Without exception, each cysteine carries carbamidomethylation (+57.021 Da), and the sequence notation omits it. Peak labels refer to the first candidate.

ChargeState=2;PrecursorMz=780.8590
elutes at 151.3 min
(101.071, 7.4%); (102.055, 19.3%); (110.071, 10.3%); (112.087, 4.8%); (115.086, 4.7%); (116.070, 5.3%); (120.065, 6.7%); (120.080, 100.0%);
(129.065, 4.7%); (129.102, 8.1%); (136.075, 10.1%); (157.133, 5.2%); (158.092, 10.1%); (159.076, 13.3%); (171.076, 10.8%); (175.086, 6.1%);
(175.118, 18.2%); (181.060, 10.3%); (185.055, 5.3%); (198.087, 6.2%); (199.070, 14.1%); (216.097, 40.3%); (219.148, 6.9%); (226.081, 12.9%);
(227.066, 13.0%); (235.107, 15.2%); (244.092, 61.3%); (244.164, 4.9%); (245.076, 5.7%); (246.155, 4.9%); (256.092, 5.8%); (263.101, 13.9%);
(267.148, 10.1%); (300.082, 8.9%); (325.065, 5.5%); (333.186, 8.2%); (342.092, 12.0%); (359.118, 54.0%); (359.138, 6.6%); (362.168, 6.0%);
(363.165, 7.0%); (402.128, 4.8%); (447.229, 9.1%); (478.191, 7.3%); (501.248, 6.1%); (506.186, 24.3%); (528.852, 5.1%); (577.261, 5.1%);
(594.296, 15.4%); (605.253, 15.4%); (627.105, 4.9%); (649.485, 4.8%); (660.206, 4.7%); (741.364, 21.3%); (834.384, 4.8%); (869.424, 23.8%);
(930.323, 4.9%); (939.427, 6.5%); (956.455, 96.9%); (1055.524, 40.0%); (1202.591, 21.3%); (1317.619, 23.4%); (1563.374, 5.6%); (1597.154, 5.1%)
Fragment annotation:
imm F 120.080
y_8+ 956.455
b_2+ 244.092
b_3+ 359.118
a_2+ 216.097
y_9+ 1055.524
b_4+ 506.186
y_7+ 869.424
y_11+ 1317.619
y_10+ 1202.591
y_6+ 741.364
imm E 102.055
y_1+ 175.118
b_5+ 605.253
y_5+ 594.296
internal DF-CO 235.107
internal DF 263.101
internal SA 159.076
b_2-NH3+ 227.066
b_2-H2O+ 226.081
b_3-NH3+ 342.092
y_1-NH3+ 158.092
y_4+ 447.229
y_3+ 333.186
imm Q 101.071
a_4+ 478.191
internal SQF 363.165
y_8-NH3+ 939.427
internal DFV 362.168
internal ED 245.076
a_5+ 577.261
y_2+ 246.155
imm R-NH3 112.087
Peptide call: NEDFVSQFFNSAR (0.99)
Modifications: none | Formula: C69H97N19O23 | Calculated monoisotopic mass: 1559.7005 Da | Precursor mass error: +1.9 ppm | Bond coverage: 11 of 12 | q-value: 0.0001 | Protein match: BMA-UBXN-2 (Bma-ubxn-2, A0A4E9EWT2) | Location: 53-65 | Taxon: Brugia malayi | Neutral mass: 1559.703 Da

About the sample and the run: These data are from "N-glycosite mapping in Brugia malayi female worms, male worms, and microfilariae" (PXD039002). Origin (species): Brugia malayi. Conditions of this sample: material: whole worms; time: adult male; treatment: PNGase F deglycosylation in 18O water; extract: total tryptic peptides (no enrichment). Protein cleavage by trypsin. Instrument used: Q Exactive.